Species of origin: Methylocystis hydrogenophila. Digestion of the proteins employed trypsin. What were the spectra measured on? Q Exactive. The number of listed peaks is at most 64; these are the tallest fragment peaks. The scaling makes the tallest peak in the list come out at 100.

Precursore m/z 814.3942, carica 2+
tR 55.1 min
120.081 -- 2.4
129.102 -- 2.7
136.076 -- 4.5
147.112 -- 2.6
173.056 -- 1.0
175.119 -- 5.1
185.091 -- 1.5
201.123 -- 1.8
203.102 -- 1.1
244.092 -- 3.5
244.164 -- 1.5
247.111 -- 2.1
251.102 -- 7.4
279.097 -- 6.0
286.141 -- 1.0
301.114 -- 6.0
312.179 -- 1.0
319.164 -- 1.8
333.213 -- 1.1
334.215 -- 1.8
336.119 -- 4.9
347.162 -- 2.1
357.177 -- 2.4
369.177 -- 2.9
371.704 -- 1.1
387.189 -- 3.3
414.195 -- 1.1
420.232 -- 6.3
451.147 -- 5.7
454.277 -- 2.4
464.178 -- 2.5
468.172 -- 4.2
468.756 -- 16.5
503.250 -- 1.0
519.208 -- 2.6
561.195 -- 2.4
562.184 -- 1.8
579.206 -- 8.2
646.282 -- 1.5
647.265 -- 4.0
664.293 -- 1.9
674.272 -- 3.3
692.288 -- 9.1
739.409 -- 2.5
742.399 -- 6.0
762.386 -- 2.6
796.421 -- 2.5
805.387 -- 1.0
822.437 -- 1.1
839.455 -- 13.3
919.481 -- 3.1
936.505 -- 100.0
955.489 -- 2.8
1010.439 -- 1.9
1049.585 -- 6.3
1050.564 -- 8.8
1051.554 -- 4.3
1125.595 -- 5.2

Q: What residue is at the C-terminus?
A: Arginine (R)

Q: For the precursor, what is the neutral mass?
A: Neutral mass: 1626.774 Da; formula: (m/z − 1.00728) × 2.

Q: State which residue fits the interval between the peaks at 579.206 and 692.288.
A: With a residue mass of 113.084, leucine or isoleucine (L/I) matches the gap of 113.082.

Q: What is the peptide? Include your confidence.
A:
- DYGDQLPPPGLYHR - 0.99

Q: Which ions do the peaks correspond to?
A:
936.51,y8
468.76,y8 2+
839.46,y7
692.29,b6
579.21,b5
251.10,a2
420.23,y7 2+
1049.59,y9
279.10,b2
301.11,internal GDQ
742.40,y6
451.15,b4
175.12,y1
336.12,b3
136.08,imm(Y)
244.09,internal DQ
674.27,b6-H2O
919.48,y8-NH3
464.18,internal YGDQ
561.20,b5-H2O
357.18,internal DQL
664.29,a6
562.18,b5-NH3
822.44,y7-NH3
312.18,y2
173.06,internal GD
805.39,precursor-H2O 2+

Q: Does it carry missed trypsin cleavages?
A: None.

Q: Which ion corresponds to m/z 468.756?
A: m/z 468.756 = y8 2+; the last 8 residues (PPPGLYHR), charge 2+.